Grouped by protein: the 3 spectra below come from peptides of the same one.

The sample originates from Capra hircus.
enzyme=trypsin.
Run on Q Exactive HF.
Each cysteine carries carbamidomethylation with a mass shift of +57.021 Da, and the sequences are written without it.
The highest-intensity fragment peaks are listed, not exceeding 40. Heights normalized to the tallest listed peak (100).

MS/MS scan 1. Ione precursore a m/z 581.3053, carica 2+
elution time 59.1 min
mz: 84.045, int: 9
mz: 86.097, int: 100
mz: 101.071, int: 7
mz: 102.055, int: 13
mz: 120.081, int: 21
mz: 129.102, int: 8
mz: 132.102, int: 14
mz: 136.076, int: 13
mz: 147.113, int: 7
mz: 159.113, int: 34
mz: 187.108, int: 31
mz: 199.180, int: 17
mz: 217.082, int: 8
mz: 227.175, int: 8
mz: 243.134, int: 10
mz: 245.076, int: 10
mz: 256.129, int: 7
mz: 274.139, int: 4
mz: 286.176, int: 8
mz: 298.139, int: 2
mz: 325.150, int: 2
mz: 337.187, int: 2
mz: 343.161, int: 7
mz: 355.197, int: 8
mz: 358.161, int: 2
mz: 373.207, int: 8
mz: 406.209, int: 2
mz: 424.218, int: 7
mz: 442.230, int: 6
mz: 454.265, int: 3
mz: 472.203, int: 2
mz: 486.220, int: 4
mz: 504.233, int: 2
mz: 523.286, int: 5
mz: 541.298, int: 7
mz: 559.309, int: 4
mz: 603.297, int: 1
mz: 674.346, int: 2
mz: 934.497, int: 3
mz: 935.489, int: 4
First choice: SVVSSVVQDEL
Confidence in the match: 99%
Peak annotations:
* 86.10 = imm L/I
* 159.11 = a2
* 187.11 = b2
* 132.10 = y1
* 102.06 = imm E
* 245.08 = int. DE
* 243.13 = y2-H2O
* 84.05 = imm E-H2O
* 217.08 = int. DE-CO
* 286.18 = b3
* 373.21 = b4
* 355.20 = b4-H2O
* 256.13 = int. VSS-H2O
* 343.16 = int. VQD
* 541.30 = b6-H2O
* 101.07 = imm Q
* 442.23 = b5-H2O
* 274.14 = int. VSS
* 559.31 = b6
* 486.22 = y4-H2O
* 358.16 = y3-H2O
* 472.20 = int. VQDE
* 504.23 = y4
* 603.30 = y5

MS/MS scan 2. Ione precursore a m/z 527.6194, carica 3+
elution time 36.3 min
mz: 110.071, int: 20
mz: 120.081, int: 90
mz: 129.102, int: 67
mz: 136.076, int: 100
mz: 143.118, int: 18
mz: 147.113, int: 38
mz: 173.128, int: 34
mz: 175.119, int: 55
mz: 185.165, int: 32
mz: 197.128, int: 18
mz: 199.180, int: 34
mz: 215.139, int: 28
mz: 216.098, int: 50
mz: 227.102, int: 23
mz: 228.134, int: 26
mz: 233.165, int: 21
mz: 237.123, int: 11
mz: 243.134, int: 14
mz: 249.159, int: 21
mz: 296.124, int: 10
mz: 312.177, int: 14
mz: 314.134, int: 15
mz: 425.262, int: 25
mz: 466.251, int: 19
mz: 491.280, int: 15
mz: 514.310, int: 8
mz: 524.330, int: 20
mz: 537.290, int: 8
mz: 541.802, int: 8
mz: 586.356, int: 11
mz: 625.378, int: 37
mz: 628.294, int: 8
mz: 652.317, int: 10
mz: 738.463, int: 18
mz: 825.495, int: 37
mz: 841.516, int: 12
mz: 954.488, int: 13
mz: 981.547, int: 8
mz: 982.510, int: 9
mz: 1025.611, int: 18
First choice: TNNPESISLTVLHR
Confidence in the match: 99%
Peak annotations:
* 175.12 = y1
* 216.10 = b2
* 625.38 = y5
* 825.50 = y7
* 425.26 = y3
* 110.07 = imm H
* 524.33 = y4
* 1025.61 = y9
* 738.46 = y6
* 314.13 = int. PES
* 312.18 = y2
* 296.12 = int. PES-H2O

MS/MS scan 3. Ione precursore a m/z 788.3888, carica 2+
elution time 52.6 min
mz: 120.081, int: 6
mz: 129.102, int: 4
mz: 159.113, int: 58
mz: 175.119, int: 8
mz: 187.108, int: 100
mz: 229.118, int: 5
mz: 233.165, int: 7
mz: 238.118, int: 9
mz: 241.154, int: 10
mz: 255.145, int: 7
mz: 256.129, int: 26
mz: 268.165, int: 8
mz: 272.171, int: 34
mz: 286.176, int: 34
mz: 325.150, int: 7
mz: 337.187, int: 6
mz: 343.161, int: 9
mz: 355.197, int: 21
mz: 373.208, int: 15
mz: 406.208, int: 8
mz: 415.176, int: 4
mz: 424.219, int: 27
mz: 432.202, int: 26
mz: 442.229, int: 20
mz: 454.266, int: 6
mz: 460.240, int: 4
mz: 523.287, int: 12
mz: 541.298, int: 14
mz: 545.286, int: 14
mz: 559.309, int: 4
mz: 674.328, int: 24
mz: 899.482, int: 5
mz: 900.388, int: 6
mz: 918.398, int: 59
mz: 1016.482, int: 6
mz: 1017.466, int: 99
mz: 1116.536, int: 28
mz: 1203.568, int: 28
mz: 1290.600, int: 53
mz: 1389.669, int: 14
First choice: SVVSSVVQ[Deamidated]DELCPR
Confidence in the match: 98%
Peak annotations:
* 187.11 = b2
* 1017.47 = y8
* 918.40 = y7
* 159.11 = a2
* 1290.60 = y11
* 286.18 = b3
* 272.17 = y2
* 1116.54 = y9
* 1203.57 = y10
* 432.20 = y3
* 674.33 = y5
* 355.20 = b4-H2O
* 442.23 = b5-H2O
* 373.21 = b4
* 545.29 = y4
* 541.30 = b6-H2O
* 1389.67 = y12
* 268.17 = b3-H2O
* 175.12 = y1
* 255.15 = y2-NH3
* 900.39 = y7-H2O
* 229.12 = int. VQ[Deamidated]
* 460.24 = b5
* 415.18 = y3-NH3
* 559.31 = b6

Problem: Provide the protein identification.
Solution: Lipid-binding serum glycoprotein N-terminal domain-containing protein (LOC102170799, A0A452FIU2).

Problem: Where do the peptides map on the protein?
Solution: TNNPESISLTVLHR (169-182), SVVSSVVQDEL (200-210), SVVSSVVQDELCPR (200-213).

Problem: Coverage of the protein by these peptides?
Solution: They account for 28 of the protein's 274 residues (10%).